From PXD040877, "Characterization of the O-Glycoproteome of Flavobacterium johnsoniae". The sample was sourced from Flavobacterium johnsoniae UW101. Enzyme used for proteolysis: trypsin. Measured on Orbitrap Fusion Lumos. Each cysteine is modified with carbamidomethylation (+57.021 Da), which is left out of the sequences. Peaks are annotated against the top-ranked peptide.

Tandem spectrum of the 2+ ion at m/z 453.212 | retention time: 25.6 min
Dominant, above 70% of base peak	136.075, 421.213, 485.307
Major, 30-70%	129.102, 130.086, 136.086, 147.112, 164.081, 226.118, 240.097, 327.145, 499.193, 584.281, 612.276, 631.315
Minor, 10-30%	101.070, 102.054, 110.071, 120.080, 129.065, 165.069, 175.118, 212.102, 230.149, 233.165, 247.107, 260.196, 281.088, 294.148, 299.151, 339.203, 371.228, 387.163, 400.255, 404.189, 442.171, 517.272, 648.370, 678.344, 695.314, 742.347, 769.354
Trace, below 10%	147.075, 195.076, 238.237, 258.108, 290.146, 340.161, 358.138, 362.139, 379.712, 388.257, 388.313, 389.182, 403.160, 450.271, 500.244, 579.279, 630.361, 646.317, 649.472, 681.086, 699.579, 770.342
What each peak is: y1 +K 147.112; y2 +M(ox) 294.148; y5 +DGL 579.279; y5++ 290.146; y6 +Y 742.347; b1 +(+26)-H 164.081; b2 +Y 327.145; b3 +D 442.171; b4 +G 499.193; b5 +L 612.276; y1-H2O 129.102; y1-NH3 130.086; y2-CH4SO 230.149; y4-CH4SO 400.255; y6-CH4SO 678.344; b6-CH4SO 695.314; a1 136.086; a2 299.151; a5 584.281; precursor-CH4SO++ 421.213; imm H 110.071; imm Y 136.075
Best hit: (+26)-HYDGLM(ox)K
Confidence in the match: 0.90
Other possibilities: none in contention
Monoisotopic mass: 904.4113 Da | Matched intensity: 51% | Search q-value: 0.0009 | Protein's organism: Flavobacterium johnsoniae | Measured neutral mass: 904.409 Da | Residues the ladder does not order: none